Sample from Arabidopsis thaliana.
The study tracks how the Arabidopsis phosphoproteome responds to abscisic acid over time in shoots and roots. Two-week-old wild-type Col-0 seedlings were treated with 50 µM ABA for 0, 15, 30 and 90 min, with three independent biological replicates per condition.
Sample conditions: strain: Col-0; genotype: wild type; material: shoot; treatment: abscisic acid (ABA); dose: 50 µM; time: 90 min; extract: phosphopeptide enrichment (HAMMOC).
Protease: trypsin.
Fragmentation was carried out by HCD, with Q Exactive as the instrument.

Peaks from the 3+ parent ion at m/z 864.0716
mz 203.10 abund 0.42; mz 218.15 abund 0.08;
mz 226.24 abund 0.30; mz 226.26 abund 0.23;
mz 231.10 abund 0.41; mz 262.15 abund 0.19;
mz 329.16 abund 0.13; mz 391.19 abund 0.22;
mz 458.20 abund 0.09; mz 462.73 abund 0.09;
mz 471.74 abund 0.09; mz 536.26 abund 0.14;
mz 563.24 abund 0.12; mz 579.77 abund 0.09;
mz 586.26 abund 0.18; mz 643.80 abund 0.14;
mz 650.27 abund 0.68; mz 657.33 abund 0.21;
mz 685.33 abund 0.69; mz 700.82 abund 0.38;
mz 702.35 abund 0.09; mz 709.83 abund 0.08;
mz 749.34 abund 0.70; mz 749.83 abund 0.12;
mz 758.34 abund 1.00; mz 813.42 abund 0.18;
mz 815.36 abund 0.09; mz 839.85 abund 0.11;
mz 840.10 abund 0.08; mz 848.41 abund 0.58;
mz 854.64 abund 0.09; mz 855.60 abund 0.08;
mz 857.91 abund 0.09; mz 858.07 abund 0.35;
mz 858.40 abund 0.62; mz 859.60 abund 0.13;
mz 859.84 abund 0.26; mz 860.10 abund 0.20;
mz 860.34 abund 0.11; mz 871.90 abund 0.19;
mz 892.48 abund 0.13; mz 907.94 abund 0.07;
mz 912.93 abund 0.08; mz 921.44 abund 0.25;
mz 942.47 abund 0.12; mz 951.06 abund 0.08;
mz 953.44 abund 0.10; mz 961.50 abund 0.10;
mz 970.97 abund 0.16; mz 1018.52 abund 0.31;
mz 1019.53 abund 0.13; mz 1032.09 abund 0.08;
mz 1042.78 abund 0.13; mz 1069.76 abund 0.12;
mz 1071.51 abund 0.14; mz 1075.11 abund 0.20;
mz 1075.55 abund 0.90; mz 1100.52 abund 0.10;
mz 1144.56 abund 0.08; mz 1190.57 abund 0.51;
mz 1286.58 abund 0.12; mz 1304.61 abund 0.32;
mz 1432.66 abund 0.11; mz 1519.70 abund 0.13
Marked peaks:
y2	262.15
b3	329.16
y3	391.19
b4	458.20
b8-H2O^2	462.73
b8^2	471.74
b9^2	536.26
y5	563.24
b10^2	579.77
b5	586.26
b12^2	643.80
y6	650.27
a6	657.33
b6	685.33
b13^2	700.82
y7	749.34
b14-NH3^2	749.83
b14^2	758.34
b7	813.42
b16^2	815.36
y8	848.41
prec-H2O^3	858.07
prec-NH3^3	858.40
b17^2	871.90
b18-NH3^2	912.93
b18^2	921.44
b8	942.47
y19^2	953.44
y9	961.50
b19^2	970.97
y10	1018.52
b9	1071.51
y11	1075.55
b22^2	1100.52
y12	1190.57
y13	1304.61
y15	1432.66
y16	1519.70
Sequence: RGDEQVKEESGANN(+0.98)GGLVVSGDESR
How sure: confident, 99%
Alternatives: n/a
Modifications: deamidation on N14
Formula: C102H168N34O45
Theoretical neutral mass: 2589.1903 Da
Precursor mass error: +1.0 ppm
Intensity explained: 73%
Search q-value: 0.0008
Measured neutral mass: 2589.193 Da